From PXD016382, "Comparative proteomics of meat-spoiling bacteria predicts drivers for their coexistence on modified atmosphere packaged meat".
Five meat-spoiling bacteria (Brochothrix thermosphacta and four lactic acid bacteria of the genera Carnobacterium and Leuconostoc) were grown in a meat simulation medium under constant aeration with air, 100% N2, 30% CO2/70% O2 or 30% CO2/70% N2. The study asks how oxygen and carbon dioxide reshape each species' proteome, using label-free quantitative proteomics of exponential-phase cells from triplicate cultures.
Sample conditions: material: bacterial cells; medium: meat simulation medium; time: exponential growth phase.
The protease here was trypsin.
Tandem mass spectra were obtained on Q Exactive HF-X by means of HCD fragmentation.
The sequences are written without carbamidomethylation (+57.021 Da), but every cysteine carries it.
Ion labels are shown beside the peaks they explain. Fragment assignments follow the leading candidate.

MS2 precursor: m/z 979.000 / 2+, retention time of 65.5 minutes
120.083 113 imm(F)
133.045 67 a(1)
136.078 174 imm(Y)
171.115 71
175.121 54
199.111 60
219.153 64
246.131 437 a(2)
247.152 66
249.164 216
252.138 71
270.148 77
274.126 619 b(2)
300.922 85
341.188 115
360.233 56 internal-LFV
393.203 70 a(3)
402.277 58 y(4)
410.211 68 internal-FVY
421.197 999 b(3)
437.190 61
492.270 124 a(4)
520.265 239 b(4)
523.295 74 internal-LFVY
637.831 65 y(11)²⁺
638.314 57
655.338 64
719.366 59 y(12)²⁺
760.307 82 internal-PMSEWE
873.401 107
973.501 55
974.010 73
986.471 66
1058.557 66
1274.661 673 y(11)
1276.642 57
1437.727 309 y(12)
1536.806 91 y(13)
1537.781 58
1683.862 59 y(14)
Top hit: CLFVYPMSEWEILAAK, probability 90%
Modified residues: only the fixed ones; Intensity explained: 74%; Backbone bonds with an ion: 5 of 15; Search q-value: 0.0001; Source protein: Transcriptional regulator MraZ (mraZ, A0A1D2K4J8); Order taken from the database: C1-L2, P6-I12, L13-K16